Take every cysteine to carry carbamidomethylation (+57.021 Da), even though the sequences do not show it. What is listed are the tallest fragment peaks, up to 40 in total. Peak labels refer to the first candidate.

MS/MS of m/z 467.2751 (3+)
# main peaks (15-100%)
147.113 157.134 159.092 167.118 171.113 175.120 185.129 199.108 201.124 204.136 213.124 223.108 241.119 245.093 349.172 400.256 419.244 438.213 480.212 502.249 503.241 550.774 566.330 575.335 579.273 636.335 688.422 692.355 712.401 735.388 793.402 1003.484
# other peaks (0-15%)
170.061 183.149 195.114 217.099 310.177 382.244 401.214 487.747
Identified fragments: 175.120 y1, 419.244 y3, 575.335 y5, 688.422 y6, 400.256 b4, 712.401 b7, 382.244 b4-H2O, 566.330 b6-H2O
Putative IDs:
- KGLTPSQIGVMLR: 0.90
Modifications: none; Molecular formula: C61H110N18O17S; Monoisotopic mass: 1398.8017 Da; Error: +1.3 ppm; Matched intensity: 27%; Cleavages seen: 5 of 12; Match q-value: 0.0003; Source protein: Small ribosomal subunit protein uS15 (RpS13, Q5UAN0); Location: 43-55; Species: Bombyx mori; Neutral mass: 1398.803 Da; Order not shown by the fragments: K1-T4, P5-Q7, G9-V10, M11-L12

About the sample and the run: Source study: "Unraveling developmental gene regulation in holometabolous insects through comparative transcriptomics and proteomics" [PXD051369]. Organism of origin: Bombyx mori. Experimental condition: material: whole animal; time: pupa, day 3 post-pupation; stage: pupa. Proteins were subjected to digestion with trypsin. Precursors were fragmented using HCD; instrument: Orbitrap Exploris 480.